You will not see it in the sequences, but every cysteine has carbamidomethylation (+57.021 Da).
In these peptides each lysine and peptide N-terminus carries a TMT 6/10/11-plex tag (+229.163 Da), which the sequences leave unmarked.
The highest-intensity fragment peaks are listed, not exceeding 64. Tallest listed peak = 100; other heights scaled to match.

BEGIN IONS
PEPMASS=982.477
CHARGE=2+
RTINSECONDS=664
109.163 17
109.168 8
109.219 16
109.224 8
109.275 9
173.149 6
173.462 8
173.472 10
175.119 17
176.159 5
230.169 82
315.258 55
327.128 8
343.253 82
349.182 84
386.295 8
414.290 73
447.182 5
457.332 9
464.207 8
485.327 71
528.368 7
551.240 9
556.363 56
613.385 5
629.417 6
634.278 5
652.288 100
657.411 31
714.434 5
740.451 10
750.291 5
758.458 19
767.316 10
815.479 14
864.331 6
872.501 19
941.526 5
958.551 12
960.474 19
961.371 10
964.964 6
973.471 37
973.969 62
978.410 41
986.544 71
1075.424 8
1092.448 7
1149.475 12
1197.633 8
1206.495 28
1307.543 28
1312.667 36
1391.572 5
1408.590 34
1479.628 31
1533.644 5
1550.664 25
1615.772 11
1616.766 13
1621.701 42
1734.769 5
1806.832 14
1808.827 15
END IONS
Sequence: IAAATTGGNPNDTSN[+0.9840]SSR
Probability: 0.99
Modifications: deamidation on N15 | Molecular formula: C75[13C]4H131N24[15N]O33 | Theoretical neutral mass: 1962.9446 Da | Cleavages seen: 15 of 17 | Protein: 3-hydroxybutyryl-CoA dehydrogenase-like protein (CTHT_0029120, G0S824) | Position in protein: 153-170 | Species: Chaetomium thermophilum | Observed mass: 1962.939 Da | Residues the ladder does not order: P10-N11
Fragment matches:
m/z 652.288: y6
m/z 349.182: y3
m/z 230.169: cleaved tag
m/z 343.253: b1
m/z 414.290: b2
m/z 485.327: b3
m/z 986.544: b9
m/z 973.969: p-NH3^2
m/z 556.363: b4
m/z 315.258: a1
m/z 1621.701: y17
m/z 978.410: y9
m/z 973.471: p-H2O^2
m/z 1312.667: b12
m/z 1408.590: y14
m/z 1479.628: y15
m/z 657.411: b5
m/z 1206.495: y12
m/z 1307.543: y13
m/z 1550.664: y16
m/z 872.501: b8
m/z 758.458: b6
m/z 175.119: y1
m/z 815.479: b7
m/z 1616.766: b15 M+1
m/z 958.551: a9
m/z 1149.475: y11
m/z 1615.772: b15
m/z 767.316: y7
m/z 740.451: b6-H2O
m/z 457.332: a3
m/z 551.240: y5
m/z 386.295: a2
m/z 464.207: y4
m/z 327.128: internal PND
m/z 1075.424: y10-NH3
m/z 1197.633: b11
m/z 528.368: a4
m/z 1092.448: y10
m/z 864.331: y8-NH3
m/z 629.417: a5
m/z 1391.572: y14-NH3
m/z 447.182: y4-NH3
m/z 634.278: y6-H2O
m/z 750.291: y7-NH3
m/z 1533.644: y16-NH3

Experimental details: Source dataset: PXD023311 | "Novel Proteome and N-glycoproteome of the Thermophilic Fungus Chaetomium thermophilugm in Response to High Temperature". The sample comes from Thermochaetoides thermophila. Experimental condition: strain: CGMCC 3.17990; material: mycelium; medium: CCM medium; time: 3 days growth; temperature: 30, 50 and 55 °C mixed in one TMT set; fraction: 9. Proteins were proteolysed with trypsin. Acquired on Q Exactive Plus with HCD.